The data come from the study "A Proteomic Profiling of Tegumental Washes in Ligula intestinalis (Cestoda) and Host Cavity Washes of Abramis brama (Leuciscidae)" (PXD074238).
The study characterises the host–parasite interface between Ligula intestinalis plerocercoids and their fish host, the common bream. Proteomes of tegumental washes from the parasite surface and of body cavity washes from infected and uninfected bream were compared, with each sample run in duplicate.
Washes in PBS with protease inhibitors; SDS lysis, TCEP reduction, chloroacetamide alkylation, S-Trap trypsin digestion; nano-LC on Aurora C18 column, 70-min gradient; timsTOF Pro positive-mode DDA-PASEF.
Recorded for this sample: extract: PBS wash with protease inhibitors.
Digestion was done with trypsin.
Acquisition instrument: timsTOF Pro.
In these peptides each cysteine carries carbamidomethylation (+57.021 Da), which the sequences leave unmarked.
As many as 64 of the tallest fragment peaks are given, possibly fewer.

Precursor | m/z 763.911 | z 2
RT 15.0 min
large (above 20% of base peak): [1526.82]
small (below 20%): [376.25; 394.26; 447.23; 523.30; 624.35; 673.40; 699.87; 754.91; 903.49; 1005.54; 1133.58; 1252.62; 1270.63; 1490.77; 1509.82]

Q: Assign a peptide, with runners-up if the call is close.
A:
  KKHETTELISANR	very high, 99%

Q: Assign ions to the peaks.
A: 376.25 [b3-H2O], 394.26 [b3], 447.23 [y4], 523.30 [b4], 624.35 [b5], 673.40 [y6], 699.87 [y12++], 754.91 [precursor-H2O++], 903.49 [y8], 1133.58 [y10], 1252.62 [y11-H2O], 1270.63 [y11], 1526.82 [precursor]

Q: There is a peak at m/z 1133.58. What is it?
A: m/z 1133.58 is y10: the last 10 residues (ETTELISANR), charge 1+.

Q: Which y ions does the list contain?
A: y4, y6, y8, y10, y11 and y12.

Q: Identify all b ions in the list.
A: b3, b4 and b5.

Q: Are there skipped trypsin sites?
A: n = 2; after K1 and K2.